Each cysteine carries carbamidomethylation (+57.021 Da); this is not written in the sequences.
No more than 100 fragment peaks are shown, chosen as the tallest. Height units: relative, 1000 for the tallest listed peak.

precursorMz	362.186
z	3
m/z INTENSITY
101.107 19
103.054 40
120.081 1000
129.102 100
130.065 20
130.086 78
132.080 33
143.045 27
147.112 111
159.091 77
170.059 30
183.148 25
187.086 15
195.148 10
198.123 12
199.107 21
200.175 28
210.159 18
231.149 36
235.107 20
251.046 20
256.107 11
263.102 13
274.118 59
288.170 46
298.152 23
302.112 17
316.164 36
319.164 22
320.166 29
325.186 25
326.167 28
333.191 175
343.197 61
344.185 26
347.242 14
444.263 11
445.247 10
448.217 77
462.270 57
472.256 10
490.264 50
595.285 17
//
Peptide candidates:
  KVDFFDWK, 98%
Cleavages seen: 5 of 7
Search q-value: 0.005
From protein: U3 small nucleolar ribonucleoprotein protein IMP3 (DASC09_027410, A0AAV5QLG3)
Position in protein: 15-22
What each peak is: 101.11 a1; 120.08 imm(F); 129.10 y1-H2O; 130.09 y1-NH3; 147.11 y1; 159.09 imm(W); 200.18 a2; 210.16 b2-H2O; 235.11 int(DF-CO); 263.10 int(DF); 274.12 int(DW-CO); 302.11 int(DW); 316.16 y2-NH3; 325.19 b3-H2O; 326.17 b3-NH3; 333.19 y2; 343.20 b3; 448.22 y3; 462.27 a4; 472.26 b4-H2O; 490.26 b4; 595.29 y4

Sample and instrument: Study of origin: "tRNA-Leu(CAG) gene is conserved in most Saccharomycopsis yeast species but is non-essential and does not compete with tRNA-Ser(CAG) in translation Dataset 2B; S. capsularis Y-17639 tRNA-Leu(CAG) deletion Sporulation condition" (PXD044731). Taxonomy: Saccharomycopsis capsularis. Sample conditions: strain: NRRL Y-17639; genotype: tRNA-Leu(CAG) deletion; material: cells; treatment: sporulation condition; medium: YM agar; time: 24 days at 25 °C. Peptides were generated by digestion with trypsin. Analysis was carried out on Q Exactive. The peak lists were processed by MaxQuant, which moves fragments of known charge to their 1+ m/z.